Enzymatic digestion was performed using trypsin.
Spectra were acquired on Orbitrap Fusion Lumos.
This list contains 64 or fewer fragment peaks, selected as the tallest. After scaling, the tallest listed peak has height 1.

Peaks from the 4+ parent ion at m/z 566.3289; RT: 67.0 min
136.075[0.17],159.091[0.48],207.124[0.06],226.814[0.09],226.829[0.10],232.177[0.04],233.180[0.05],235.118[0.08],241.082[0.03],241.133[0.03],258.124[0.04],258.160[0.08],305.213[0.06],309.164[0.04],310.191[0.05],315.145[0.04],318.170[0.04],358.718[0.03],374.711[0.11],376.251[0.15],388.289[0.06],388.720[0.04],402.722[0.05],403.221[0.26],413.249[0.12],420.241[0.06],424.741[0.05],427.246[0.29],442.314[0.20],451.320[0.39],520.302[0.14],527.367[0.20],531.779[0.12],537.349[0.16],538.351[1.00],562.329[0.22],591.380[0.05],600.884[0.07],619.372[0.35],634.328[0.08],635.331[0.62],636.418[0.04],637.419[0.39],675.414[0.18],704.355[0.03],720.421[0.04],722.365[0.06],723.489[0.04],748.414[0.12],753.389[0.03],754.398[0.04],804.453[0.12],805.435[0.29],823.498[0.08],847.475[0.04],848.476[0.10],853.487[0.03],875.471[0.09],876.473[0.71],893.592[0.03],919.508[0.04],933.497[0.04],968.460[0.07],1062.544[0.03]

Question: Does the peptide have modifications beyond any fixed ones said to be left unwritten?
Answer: Yes, the peptide bears a TMTpro tag on the N-terminus, oxidation on M7, a TMTpro tag on K10 and a TMTpro tag on K11.

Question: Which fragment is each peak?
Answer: imm(W) at 159.09, y1 at 451.32, b2 at 562.33, y4++ at 527.37, y2++ at 442.31, b3 at 675.41, b1 at 376.25, b4 at 804.45, y5++ at 600.88, cleaved tag at 305.21, b5 at 933.50, b6 at 1062.54

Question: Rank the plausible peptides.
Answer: (+304.21)-AWLEEEM(+15.99)GIK(+304.21)K(+304.21)
How sure: 0.99
Probably co-isolated: (+304.21)-DSQIGAWVSK(+304.21) (3+), giving y2 at 538.35, b3 at 635.33, y3 at 637.42, b4 at 748.41, b5 at 805.44, y4 at 823.50, b6 at 876.47